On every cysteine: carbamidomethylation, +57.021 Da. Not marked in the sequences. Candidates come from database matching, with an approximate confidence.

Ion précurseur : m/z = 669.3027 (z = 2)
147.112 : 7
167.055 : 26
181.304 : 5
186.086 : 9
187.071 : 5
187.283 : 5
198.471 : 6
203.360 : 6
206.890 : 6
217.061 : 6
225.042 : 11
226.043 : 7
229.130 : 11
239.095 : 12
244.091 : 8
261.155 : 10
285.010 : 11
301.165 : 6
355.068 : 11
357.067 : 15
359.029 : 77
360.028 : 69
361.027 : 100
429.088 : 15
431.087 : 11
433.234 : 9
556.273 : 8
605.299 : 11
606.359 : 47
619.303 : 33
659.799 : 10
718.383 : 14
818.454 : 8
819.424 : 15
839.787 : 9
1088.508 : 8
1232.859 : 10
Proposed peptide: GAGADM[Oxidation]TVAN[Deamidated]ATNK
Estimated confidence: high, 95%
Modified residues: oxidation on M6 and deamidation on N10
Elemental formula: C52H88N16O23S
Calculated monoisotopic mass: 1336.5929 Da
Mass error: -1.5 ppm
Taxon: Bdellovibrio bacteriovorus
Residues the ladder does not order: G1-G3, A4-M6, A9-N10, A11-T12
Explained peaks:
147.11  y1+
186.09  b3+
261.16  y2+
433.23  y4+
619.30  y6+
718.38  y7+
819.42  y8+

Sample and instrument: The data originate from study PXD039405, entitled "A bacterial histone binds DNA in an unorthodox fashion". Sample details: organism: Bdellovibrio bacteriovorus; material: cells; extract: whole cell extract; method: Q Exactive, HCD, 120 min gradient. Protease for the digest: trypsin. The spectra were recorded with HCD fragmentation.